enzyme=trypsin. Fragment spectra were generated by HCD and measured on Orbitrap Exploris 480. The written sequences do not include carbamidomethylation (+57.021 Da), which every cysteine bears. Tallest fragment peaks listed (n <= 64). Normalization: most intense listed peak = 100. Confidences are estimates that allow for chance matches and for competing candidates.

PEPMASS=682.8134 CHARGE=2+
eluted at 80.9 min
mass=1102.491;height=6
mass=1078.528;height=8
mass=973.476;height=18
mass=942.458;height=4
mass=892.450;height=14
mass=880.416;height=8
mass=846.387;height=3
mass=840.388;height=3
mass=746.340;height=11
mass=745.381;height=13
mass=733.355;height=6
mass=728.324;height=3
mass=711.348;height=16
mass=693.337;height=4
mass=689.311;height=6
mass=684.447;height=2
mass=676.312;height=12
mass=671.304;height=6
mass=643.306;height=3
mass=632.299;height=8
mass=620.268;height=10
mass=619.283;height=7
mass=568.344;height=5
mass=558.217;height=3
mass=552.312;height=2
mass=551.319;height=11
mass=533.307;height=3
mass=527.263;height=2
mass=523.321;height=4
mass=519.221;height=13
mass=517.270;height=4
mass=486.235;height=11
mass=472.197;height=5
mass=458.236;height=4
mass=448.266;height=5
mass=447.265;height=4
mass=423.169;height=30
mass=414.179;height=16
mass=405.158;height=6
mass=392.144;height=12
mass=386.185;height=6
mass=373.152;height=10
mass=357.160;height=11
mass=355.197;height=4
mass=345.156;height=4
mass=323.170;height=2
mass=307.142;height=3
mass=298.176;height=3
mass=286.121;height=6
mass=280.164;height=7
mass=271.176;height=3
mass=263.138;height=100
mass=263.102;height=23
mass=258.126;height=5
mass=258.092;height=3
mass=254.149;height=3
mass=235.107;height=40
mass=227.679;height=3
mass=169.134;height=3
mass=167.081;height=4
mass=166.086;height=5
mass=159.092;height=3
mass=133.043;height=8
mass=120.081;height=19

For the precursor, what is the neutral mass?
Neutral mass = 2 × (m/z − 1.00728) = 1363.612 Da.

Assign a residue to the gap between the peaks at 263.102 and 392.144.
With a residue mass of 129.043, glutamate (E) matches the gap of 129.042.

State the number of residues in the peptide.
Length: 12 residues.

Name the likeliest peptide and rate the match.
DFEPSLGPVCPF
Est. probability: 0.99

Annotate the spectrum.
m/z 263.138: y2
m/z 235.107: a2
m/z 423.169: y3
m/z 263.102: b2
m/z 120.081: imm F
m/z 973.476: y9
m/z 414.179: int(GPVC)
m/z 392.144: b3
m/z 676.312: y6
m/z 357.160: int(PVC)
m/z 746.340: b7
m/z 551.319: int(PSLGPV)
m/z 133.043: imm C(cam)
m/z 619.283: y5
m/z 280.164: int(PSL-H2O)
m/z 689.311: b6
m/z 671.304: b6-H2O
m/z 1102.491: b10
m/z 405.158: y3-H2O
m/z 166.086: y1
m/z 355.197: int(PSLG)
m/z 942.458: b9
m/z 254.149: int(GPV)
m/z 728.324: b7-H2O
m/z 558.217: b5-H2O
m/z 258.092: int(CP)
m/z 298.176: int(PSL)